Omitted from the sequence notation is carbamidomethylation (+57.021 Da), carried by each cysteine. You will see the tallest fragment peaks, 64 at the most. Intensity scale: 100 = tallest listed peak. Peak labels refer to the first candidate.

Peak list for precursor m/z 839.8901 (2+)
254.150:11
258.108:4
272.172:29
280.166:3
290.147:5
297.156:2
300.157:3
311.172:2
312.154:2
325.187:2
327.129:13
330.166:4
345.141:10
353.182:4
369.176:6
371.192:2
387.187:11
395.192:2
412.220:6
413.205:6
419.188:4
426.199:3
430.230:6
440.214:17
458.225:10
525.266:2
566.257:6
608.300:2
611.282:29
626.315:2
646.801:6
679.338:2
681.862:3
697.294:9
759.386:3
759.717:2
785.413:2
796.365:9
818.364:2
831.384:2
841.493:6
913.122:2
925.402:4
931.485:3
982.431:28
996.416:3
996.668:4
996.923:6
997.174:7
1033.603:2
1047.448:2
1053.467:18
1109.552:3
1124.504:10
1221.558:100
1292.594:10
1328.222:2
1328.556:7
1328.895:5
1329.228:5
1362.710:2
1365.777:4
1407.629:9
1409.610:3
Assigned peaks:
290.147  y2
419.188  y3
566.257  y4
697.294  y5
796.365  y6
925.402  y7
982.431  y8
1053.467  y9
1124.504  y10
1221.558  y11
611.282  y11++
1292.594  y12
646.801  y12++
1407.629  y13
387.187  b4
458.225  b5
626.315  b7
254.150  b3-H2O
369.176  b4-H2O
440.214  b5-H2O
608.300  b7-H2O
679.338  b8-H2O
430.230  a5
831.384  precursor-NH3++
258.108  internal-AGE
297.156  internal-PAAG
300.157  internal-LDA
311.172  internal-APAA
312.154  internal-TLD-H2O
330.166  internal-TLD
426.199  internal-PAAGE
525.266  internal-PAAGEV
Leading candidate: GTLDAPAAGEVMFEDR
Certainty: very high, 99%
Modified residues: none
Molecular formula: C71H111N19O26S
Monoisotopic mass: 1677.7668 Da
Cleavages seen: 12 of 15
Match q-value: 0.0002
Protein match: Lipoprotein-releasing system ATP-binding protein LolD (lolD, Q1D382)
Protein positions: 54-69
Species: Myxococcus xanthus
Order taken from the database: G1-L3, D15-R16

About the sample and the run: Sample: Myxococcus xanthus DK 1622. Recorded for this sample: strain: DK1622 background; material: cells. Proteolysis: trypsin. The peptide ions were fragmented by HCD; the mass spectrometer was Orbitrap Exploris 480.